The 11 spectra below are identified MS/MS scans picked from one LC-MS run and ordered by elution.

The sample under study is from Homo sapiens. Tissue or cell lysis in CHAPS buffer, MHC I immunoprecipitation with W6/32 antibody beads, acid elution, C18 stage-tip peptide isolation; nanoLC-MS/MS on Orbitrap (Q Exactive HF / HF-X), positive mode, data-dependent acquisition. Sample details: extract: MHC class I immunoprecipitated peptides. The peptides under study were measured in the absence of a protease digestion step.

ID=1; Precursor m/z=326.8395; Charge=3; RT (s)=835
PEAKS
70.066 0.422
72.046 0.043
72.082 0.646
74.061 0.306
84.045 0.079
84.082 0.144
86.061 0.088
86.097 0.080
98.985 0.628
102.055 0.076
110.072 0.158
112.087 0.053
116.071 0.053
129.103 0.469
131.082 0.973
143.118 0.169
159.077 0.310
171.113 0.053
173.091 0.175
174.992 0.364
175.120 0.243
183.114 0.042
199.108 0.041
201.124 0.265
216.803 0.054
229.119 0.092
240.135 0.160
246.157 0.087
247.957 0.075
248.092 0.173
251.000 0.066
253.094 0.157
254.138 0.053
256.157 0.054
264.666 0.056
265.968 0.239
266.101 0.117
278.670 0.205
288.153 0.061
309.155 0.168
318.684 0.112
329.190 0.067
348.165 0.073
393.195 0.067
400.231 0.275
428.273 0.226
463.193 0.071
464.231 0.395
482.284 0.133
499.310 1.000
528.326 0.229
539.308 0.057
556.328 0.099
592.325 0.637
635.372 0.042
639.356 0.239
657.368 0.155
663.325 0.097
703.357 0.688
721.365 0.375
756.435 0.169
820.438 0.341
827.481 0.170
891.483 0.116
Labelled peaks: y1 +R = 175.120 | y2 +A = 246.157 | y3 +M(ox) = 393.195 | y4 +A = 464.231 | y5 +K = 592.325 | y6 +E = 721.365 | y7 +V = 820.438 | y8 +A = 891.483 | b2 +SA = 159.077 | y4-CH4SO = 400.231 | y5-CH4SO = 528.326 | y5-NH3++ = 288.153 | y6-CH4SO = 657.368 | y6-H2O = 703.357 | y7-CH4SO = 756.435 | y8-CH4SO = 827.481 | b3-H2O = 240.135 | a2 = 131.082 | imm V = 72.082 | imm E-H2O = 84.045 | imm K-NH3 = 84.082 | imm E = 102.055 | imm R-NH3 = 112.087
ID: SAVEKAM(ox)AR [confident]
Calculated monoisotopic mass: 977.4964 Da; Backbone bonds with an ion: 8 of 8; Organism: Homo sapiens

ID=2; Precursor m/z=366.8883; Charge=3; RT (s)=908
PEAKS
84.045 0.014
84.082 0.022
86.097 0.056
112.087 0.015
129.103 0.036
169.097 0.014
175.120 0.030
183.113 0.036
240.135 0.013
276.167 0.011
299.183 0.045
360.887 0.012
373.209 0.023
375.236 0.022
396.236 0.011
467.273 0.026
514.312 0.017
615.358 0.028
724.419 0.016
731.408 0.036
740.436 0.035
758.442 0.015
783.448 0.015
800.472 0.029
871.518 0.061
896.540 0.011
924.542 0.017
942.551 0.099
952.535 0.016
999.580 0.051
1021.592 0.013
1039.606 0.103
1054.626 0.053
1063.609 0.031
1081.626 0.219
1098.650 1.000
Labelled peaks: y1 +R = 175.120 | y2 +T = 276.167 | y3 +V = 375.236 | y7 = 800.472 | y8 +A = 871.518 | y9 +A = 942.551 | b3 +RAA = 299.183 | b4 +P = 396.236 | b5 +A = 467.273 | b7 +TR = 724.419 | b9 +VT = 924.542 | y4-NH3 = 514.312 | y5-NH3 = 615.358 | y7-NH3 = 783.448 | a9 = 896.540 | prec-H2O+++ = 360.887 | prec = 1098.650 | imm R-NH3 = 112.087
ID: RAAPATRVTR [confident]
Calculated monoisotopic mass: 1097.6418 Da; Backbone bonds with an ion: 8 of 9; Organism: Homo sapiens

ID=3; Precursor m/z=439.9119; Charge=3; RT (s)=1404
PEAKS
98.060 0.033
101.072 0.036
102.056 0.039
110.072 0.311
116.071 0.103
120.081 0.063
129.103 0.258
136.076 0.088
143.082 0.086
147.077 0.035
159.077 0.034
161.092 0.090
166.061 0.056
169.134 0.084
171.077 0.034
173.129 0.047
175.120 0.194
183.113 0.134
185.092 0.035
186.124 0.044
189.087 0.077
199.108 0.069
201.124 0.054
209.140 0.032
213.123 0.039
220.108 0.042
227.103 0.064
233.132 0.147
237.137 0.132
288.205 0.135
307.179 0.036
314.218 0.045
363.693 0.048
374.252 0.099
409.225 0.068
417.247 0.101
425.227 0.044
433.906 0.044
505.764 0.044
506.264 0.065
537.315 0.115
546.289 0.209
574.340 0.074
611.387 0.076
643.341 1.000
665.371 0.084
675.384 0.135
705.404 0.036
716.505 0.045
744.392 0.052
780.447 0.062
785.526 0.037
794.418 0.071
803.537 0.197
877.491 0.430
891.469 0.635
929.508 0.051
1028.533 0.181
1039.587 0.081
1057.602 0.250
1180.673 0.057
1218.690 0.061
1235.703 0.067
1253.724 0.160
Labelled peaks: y1 +R = 175.120 | y2 +I = 288.205 | y3 +E = 417.247 | y4 +E = 546.289 | y5 +P = 643.341 | y6 +T = 744.392 | y8 +GK = 929.508 | y9 +K = 1057.602 | b5 = 574.340 | b6 +T = 675.384 | y6-H2O++ = 363.693 | y9-H2O = 1039.587 | b6-CH4SO = 611.387 | a2 = 233.132 | prec-H2O+++ = 433.906 | internal KGK = 314.218 | imm E = 102.056
ID: M(ox)IKGKTPEEIR [confident]
Calculated monoisotopic mass: 1316.7122 Da; Backbone bonds with an ion: 8 of 10; Organism: Homo sapiens

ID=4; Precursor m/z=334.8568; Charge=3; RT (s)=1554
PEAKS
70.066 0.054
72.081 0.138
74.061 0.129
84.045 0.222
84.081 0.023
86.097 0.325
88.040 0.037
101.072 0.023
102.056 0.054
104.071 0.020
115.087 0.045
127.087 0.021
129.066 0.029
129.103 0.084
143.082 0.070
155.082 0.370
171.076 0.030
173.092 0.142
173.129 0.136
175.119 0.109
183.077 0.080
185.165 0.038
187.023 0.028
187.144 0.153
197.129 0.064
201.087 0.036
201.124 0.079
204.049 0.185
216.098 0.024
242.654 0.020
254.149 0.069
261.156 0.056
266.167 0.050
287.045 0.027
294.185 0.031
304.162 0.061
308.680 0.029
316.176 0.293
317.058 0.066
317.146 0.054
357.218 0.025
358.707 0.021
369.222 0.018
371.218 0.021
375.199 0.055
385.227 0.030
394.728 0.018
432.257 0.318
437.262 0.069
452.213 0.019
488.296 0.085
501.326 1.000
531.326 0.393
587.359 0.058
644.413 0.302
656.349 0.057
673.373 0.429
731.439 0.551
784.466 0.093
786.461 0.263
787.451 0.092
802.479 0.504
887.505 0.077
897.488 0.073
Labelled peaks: y1 +R = 175.119 | y2 +E = 304.162 | y3 +K = 432.257 | y4 +V = 531.326 | y4++ = 266.167 | y5 +L = 644.413 | y6 +S = 731.439 | y7 +A = 802.479 | y8++ +A = 437.262 | b2 +EA = 201.087 | y6-H2O++ = 357.218 | y7-H2O = 784.466 | b2-H2O = 183.077 | a1 = 102.056 | a2 = 173.092 | internal AA-CO = 115.087 | internal AA = 143.082 | internal SL-CO = 173.129 | internal SL = 201.124 | imm V = 72.081 | imm E-H2O = 84.045 | imm K-NH3 = 84.081 | imm L/I = 86.097
ID: EAASLVKER [confident]
Calculated monoisotopic mass: 1001.5506 Da; Backbone bonds with an ion: 8 of 8; Organism: Homo sapiens

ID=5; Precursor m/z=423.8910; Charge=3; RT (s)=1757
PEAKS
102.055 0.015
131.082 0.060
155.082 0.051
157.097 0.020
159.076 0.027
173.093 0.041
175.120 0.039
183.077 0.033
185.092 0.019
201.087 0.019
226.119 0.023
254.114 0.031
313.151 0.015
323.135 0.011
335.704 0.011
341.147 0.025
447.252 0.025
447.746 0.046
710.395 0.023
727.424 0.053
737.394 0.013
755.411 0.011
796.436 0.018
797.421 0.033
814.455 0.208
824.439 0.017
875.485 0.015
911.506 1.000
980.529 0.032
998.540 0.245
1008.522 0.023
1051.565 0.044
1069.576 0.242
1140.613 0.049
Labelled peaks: y1 +R = 175.120 | y5++ = 335.704 | y6 +G = 727.424 | y7 +S = 814.455 | y8 +P = 911.506 | y9 +S = 998.540 | y10 +A = 1069.576 | y11 +A = 1140.613 | b2 +EA = 201.087 | y6-NH3 = 710.395 | y7-H2O = 796.436 | y7-NH3 = 797.421 | y8-H2O++ = 447.252 | y8-NH3++ = 447.746 | y9-H2O = 980.529 | y10-H2O = 1051.565 | b2-H2O = 183.077 | b3-H2O = 254.114 | b4-H2O = 341.147 | a1 = 102.055 | a2 = 173.093 | internal AS-CO = 131.082 | internal GP = 155.082 | internal SP-CO = 157.097 | internal AS = 159.076 | internal SP = 185.092
ID: EAASPSGPLRER [confident]
Calculated monoisotopic mass: 1268.6473 Da; Backbone bonds with an ion: 8 of 11; Organism: Homo sapiens

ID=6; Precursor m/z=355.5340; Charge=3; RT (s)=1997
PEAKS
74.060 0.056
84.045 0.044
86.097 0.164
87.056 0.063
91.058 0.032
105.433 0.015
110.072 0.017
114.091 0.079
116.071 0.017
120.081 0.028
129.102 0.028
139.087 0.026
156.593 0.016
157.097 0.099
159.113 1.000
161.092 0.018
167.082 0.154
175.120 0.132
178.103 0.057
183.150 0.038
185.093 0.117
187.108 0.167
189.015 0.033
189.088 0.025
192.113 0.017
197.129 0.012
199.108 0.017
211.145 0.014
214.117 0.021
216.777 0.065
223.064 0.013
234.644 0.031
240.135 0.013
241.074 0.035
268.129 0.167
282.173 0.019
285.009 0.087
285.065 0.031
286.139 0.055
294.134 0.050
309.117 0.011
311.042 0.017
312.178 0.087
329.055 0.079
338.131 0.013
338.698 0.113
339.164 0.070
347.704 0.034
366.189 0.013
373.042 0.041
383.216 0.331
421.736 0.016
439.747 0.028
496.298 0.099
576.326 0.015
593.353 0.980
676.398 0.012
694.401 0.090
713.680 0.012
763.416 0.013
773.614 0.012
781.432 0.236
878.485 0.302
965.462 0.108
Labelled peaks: y1 +R = 175.120 | y2 +H = 312.178 | y2++ = 156.593 | y3 +A = 383.216 | y3++ = 192.113 | y4 +I = 496.298 | y5 +P = 593.353 | y6 +T = 694.401 | y6++ = 347.704 | y7 +S = 781.432 | y8 +P = 878.485 | y8++ = 439.747 | b2 +SV = 187.108 | y3-NH3 = 366.189 | y5-NH3 = 576.326 | y6-H2O++ = 338.698 | y7-H2O = 763.416 | a2 = 159.113 | internal PS-CO = 157.097 | internal ST-CO = 161.092 | internal PS-H2O = 167.082 | internal PI-CO = 183.150 | internal PS = 185.093 | internal ST = 189.088 | internal VP = 197.129 | internal TP = 199.108 | internal PI = 211.145 | internal PST-H2O = 268.129 | internal PST = 286.139 | imm T = 74.060 | imm L/I = 86.097 | imm H = 110.072
ID: SVPSTPIAHR [confident]
Calculated monoisotopic mass: 1063.5774 Da; Backbone bonds with an ion: 8 of 9; Organism: Homo sapiens

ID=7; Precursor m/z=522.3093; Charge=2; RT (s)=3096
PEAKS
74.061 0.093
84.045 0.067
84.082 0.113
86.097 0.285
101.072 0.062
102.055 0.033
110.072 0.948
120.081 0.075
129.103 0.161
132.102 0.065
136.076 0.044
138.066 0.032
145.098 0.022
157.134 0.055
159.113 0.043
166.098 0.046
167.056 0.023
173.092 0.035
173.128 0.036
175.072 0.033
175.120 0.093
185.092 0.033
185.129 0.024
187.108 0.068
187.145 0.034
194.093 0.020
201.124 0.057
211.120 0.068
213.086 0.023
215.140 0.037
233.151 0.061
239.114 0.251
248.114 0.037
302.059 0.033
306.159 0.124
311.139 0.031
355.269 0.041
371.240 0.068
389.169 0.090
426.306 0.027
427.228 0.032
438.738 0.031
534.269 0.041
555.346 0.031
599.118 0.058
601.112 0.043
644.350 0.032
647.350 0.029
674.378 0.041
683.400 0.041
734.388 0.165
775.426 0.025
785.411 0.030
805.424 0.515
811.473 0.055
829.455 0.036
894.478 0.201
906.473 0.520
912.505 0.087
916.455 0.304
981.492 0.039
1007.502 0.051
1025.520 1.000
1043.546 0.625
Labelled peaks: y1 +L = 132.102 | y2 +T = 233.151 | b3 +KLL = 355.269 | b4 +A = 426.306 | b5 +E = 555.346 | b6 +Q = 683.400 | b7 +Q = 811.473 | b8 +T = 912.505 | y2-H2O = 215.140 | y7-NH3 = 785.411 | imm T = 74.061 | imm E-H2O = 84.045 | imm K-NH3 = 84.082 | imm L/I = 86.097 | imm Q = 101.072 | imm E = 102.055
ID: KLLAEQQTL [probable]
Calculated monoisotopic mass: 1042.6023 Da; Backbone bonds with an ion: 6 of 8; Organism: Homo sapiens
Probably mixed in: HTASILDRM/2 at m/z 522.27, with b2 = 239.114 | y2 = 306.159 | y4 = 534.269 | y5 = 647.350 | y6 = 734.388 | y7 = 805.424 | b8 = 894.478 | y8 = 906.473

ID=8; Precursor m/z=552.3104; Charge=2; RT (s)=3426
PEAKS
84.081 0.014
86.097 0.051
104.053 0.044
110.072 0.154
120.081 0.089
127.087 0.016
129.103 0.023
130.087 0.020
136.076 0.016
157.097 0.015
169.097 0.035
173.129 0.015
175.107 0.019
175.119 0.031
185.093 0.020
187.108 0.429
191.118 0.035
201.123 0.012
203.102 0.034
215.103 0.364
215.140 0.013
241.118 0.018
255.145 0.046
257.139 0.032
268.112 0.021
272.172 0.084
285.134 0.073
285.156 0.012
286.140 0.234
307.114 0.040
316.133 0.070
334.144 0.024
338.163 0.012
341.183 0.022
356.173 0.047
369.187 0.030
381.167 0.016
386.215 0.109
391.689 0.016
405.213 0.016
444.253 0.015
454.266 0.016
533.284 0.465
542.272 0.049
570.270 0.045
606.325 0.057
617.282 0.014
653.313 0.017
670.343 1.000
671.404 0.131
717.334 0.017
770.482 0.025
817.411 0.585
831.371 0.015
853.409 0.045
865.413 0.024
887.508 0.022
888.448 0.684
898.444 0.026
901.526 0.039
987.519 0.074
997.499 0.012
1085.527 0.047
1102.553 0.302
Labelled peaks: y7 = 671.404 | y8 +V = 770.482 | y9 +M = 901.526 | b2 +TT = 203.102 | b3 +M = 334.144 | y1-H2O = 129.103 | y1-NH3 = 130.087 | y2-NH3 = 201.123 | b2-H2O = 185.093 | b3-H2O = 316.133 | a2 = 175.107 | imm K-NH3 = 84.081 | imm L/I = 86.097 | imm M = 104.053
ID: TTMVPTAALAK [probable]
Calculated monoisotopic mass: 1102.6056 Da; Backbone bonds with an ion: 3 of 10; Organism: Homo sapiens
Probably mixed in: DVAFHFNPR/2 at m/z 551.78, with y1 = 175.119 | b2 = 215.103 | y2 = 272.172 | b3 = 286.140 | y3 = 386.215 | y4 = 533.284 | b5 = 570.270 | y5 = 670.343 | b6 = 717.334 | y6 = 817.411 | y7 = 888.448 | y8 = 987.519

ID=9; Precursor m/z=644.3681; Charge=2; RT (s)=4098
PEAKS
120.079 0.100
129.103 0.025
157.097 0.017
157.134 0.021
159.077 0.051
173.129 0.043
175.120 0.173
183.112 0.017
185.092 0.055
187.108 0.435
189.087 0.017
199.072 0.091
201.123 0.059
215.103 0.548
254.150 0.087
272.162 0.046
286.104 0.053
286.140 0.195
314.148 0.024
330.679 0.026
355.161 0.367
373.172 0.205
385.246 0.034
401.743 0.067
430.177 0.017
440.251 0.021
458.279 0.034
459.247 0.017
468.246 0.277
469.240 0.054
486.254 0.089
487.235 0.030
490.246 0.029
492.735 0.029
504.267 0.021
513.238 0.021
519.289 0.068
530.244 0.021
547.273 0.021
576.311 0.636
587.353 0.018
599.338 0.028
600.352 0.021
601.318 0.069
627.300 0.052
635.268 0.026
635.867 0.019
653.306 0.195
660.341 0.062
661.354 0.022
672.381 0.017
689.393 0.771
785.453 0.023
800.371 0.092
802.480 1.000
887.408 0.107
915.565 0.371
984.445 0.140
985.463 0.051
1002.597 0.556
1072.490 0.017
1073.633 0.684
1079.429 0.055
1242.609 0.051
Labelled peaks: y1 +R = 175.120 | y4 +SKE = 519.289 | y5 +G = 576.311 | y6 +L = 689.393 | y7 +I = 802.480 | y7++ = 401.743 | y8 +I = 915.565 | y9 +S = 1002.597 | y10 +A = 1073.633 | b2 +DV = 215.103 | b3 +A = 286.140 | b4 +S = 373.172 | b5 +I = 486.254 | b6 +I = 599.338 | y7-NH3 = 785.453 | b4-H2O = 355.161 | b5-H2O = 468.246 | a2 = 187.108 | internal AS = 159.077 | internal SI-CO = 173.129 | internal SI-H2O = 183.112 | internal SI = 201.123 | internal ASI-H2O = 254.150 | internal ASI = 272.162 | internal ASII = 385.246
ID: DVASIILGSKER [confident]
Calculated monoisotopic mass: 1286.7194 Da; Backbone bonds with an ion: 8 of 11; Organism: Homo sapiens

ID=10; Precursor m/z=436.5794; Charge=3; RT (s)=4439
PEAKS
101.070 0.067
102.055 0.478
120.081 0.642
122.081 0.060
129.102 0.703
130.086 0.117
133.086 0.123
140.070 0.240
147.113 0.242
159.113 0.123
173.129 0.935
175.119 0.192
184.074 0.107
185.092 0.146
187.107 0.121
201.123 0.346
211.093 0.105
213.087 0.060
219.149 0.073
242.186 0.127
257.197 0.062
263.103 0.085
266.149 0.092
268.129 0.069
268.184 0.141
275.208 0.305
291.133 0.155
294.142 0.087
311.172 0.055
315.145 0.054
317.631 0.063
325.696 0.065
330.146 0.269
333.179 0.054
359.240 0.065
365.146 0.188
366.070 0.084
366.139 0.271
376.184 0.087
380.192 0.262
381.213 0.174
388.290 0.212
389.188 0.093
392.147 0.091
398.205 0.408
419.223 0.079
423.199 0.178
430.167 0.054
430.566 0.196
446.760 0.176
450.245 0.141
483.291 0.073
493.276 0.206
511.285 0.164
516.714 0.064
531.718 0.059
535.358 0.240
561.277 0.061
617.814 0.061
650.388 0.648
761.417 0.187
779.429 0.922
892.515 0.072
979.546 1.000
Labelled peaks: y1 +K = 147.113 | y2 +K = 275.208 | y3 +L = 388.290 | y4 +F = 535.358 | y4++ = 268.184 | y5 +D = 650.388 | y5++ = 325.696 | y6 +E = 779.429 | y7 +L = 892.515 | y7++ = 446.760 | y8 +S = 979.546 | y1-H2O = 129.102 | y1-NH3 = 130.086 | y2-H2O = 257.197 | y6-H2O = 761.417 | y6-H2O++ = 381.213 | b2-NH3 = 213.087 | b3-H2O = 311.172 | b4-H2O = 398.205 | b5-H2O = 511.285 | a1 = 101.070 | internal VS-CO = 159.113 | internal TV-CO = 173.129 | internal VS = 187.107 | internal TV = 201.123 | internal LK = 242.186 | internal DF = 263.103 | internal DFL = 376.184 | internal EDF = 392.147 | imm E = 102.055 | imm F = 120.081
ID: QTVSLEDFLKK [confident]
Calculated monoisotopic mass: 1306.7133 Da; Backbone bonds with an ion: 8 of 10; Organism: Homo sapiens

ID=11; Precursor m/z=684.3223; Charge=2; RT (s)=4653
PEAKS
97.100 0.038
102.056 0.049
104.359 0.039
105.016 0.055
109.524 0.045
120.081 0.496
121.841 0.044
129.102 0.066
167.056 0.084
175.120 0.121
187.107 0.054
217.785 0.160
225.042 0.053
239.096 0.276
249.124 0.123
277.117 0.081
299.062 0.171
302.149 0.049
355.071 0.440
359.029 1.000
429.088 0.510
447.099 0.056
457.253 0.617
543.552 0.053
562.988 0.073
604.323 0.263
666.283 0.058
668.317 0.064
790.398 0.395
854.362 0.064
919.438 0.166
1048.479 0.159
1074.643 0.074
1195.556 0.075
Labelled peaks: y1 +R = 175.120 | y4 +PQG = 457.253 | y5 +F = 604.323 | y6 +W = 790.398 | y7 +E = 919.438 | y8 +E = 1048.479 | y9 +F = 1195.556 | b3-H2O = 302.149 | imm E = 102.056 | imm F = 120.081
ID: ATFEEWFPQGR [confident]
Calculated monoisotopic mass: 1366.6306 Da; Backbone bonds with an ion: 7 of 10; Organism: Homo sapiens